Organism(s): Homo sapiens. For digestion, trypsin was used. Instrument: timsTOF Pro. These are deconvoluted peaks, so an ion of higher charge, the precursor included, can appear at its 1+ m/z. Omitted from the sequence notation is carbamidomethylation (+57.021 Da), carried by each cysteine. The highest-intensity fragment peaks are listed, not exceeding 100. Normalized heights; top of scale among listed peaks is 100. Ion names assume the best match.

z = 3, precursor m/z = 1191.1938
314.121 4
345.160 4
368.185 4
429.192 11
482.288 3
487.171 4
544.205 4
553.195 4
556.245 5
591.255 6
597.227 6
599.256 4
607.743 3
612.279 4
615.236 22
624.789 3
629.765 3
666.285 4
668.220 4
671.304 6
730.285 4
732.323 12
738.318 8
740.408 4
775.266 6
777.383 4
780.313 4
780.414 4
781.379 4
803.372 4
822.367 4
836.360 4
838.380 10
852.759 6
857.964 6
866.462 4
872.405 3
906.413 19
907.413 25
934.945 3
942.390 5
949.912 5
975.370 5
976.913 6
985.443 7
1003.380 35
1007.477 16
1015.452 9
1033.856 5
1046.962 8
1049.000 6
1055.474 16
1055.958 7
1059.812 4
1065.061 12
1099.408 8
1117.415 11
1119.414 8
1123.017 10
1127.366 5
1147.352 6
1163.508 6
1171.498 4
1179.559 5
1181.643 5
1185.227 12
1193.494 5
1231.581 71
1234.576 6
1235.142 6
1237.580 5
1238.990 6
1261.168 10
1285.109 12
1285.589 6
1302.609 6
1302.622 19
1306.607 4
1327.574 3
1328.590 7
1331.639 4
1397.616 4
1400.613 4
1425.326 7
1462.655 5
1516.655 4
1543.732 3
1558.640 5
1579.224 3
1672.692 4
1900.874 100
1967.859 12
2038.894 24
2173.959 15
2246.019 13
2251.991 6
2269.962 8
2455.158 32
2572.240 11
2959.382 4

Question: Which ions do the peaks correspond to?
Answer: 345.160 int. LAC; 429.192 int. FSHG; 487.171 b5+; 544.205 b6+; 591.255 y6+; 597.227 b7-H2O+; 615.236 b7+; 738.318 y7+; 775.266 b8+; 838.380 y17++; 906.413 y9+; 1003.380 b10+; 1007.477 y20++; 1099.408 b11-H2O+; 1117.415 b11+; 1123.017 y22++; 1179.559 y23++; 1231.581 y12+; 1285.109 y25++; 1302.609 y13+; 1327.574 b13+; 1462.655 y14+; 1558.640 b15+; 1900.874 y19+; 1967.859 b19+; 2038.894 b20+; 2173.959 y21+; 2251.991 b22-H2O+; 2269.962 b22+; 2455.158 y24+

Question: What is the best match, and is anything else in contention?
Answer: GDQDAGACEVNPLACLPQAAACAPDLPAFSHGGFS (confident, 99%)

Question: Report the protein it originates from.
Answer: Amine oxidase [copper-containing] 3 (AOC3, Q16853), residues 727 to 761.